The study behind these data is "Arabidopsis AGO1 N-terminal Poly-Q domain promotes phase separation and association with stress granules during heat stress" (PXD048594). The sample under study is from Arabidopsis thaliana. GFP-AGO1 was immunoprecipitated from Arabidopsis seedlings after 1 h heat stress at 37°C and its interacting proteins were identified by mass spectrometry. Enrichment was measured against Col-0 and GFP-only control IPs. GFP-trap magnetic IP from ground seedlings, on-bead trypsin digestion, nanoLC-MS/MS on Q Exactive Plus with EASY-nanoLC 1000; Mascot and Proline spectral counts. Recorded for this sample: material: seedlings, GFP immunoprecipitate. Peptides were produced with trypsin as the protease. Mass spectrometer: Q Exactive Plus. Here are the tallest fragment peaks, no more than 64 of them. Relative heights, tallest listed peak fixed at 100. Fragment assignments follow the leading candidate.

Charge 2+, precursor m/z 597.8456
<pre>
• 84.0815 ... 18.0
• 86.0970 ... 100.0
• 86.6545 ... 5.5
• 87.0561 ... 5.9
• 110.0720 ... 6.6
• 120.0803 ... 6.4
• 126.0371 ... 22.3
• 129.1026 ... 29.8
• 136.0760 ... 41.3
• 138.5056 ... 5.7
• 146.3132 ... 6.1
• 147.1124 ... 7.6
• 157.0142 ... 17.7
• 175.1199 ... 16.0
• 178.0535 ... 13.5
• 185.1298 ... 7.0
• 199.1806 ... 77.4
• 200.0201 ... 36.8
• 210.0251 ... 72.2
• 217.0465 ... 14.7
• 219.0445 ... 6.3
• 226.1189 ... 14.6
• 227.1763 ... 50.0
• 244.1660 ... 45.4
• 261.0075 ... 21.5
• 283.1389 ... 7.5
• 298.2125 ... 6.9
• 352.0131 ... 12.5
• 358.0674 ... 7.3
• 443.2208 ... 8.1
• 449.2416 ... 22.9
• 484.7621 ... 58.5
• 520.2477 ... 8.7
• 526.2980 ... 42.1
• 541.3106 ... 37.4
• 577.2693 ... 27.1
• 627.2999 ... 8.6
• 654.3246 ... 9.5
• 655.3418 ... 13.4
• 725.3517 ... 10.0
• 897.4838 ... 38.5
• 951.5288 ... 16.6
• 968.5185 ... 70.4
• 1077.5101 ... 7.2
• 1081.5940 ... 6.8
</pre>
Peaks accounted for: 147.1124 (y1), 244.1660 (y2), 526.2980 (y5), 655.3418 (y6), 897.4838 (y9), 449.2416 (y9++), 968.5185 (y10), 484.7621 (y10++), 1081.5940 (y11), 541.3106 (y11++), 227.1763 (b2), 298.2125 (b3), 951.5288 (b10), 129.1026 (y1-H2O), 199.1806 (a2), 185.1298 (internal LA), 283.1389 (internal PAN), 84.0815 (immonium K-NH3), 86.0970 (immonium L/I), 87.0561 (immonium N)
Candidates, best first:
- ILAGGKEPANPK (0.99)
Molecular formula: C53H91N15O16 | Theoretical neutral mass: 1193.6768 Da | Error: -0.1 ppm | Intensity explained: 62% | Residues whose order the peaks leave open: G4-K6, P8-N10